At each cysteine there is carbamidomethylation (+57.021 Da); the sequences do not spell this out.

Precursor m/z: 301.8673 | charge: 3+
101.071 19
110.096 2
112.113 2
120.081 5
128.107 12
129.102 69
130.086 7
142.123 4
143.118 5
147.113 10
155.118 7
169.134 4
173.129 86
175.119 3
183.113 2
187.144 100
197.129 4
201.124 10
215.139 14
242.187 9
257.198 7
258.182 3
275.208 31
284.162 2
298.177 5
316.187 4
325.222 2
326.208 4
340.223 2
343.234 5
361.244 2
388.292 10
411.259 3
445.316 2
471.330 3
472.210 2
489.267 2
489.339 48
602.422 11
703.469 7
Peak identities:
147.11	y_1 +K
275.21	y_2 +K
388.29	y_3 +L
489.34	y_4 +T
602.42	y_5 +I
703.47	y_6 +T
201.12	b_2 +TV
129.10	y_1-H2O
130.09	y_1-NH3
257.20	y_2-H2O
258.18	y_2-NH3
471.33	y_4-H2O
343.23	y_6-H2O^2
183.11	b_2-H2O
284.16	b_3-H2O
173.13	a_2
187.14	internal TI-CO
197.13	internal TI-H2O
215.14	internal TI
242.19	internal LK
298.18	internal TIT-H2O
316.19	internal TIT
Top candidate: TVTITLKK (very strong)
PTMs: none
Backbone bonds with an ion: 6 of 7
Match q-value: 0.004

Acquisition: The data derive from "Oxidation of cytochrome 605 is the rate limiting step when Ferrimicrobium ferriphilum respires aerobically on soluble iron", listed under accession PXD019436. The biological source of the sample is Ferrimicrobium acidiphilum DSM 19497. Recorded for this sample: strain: DSM 19497; material: cells. Digestion of the proteins employed trypsin. Precursors were fragmented using HCD; instrument: Orbitrap Fusion.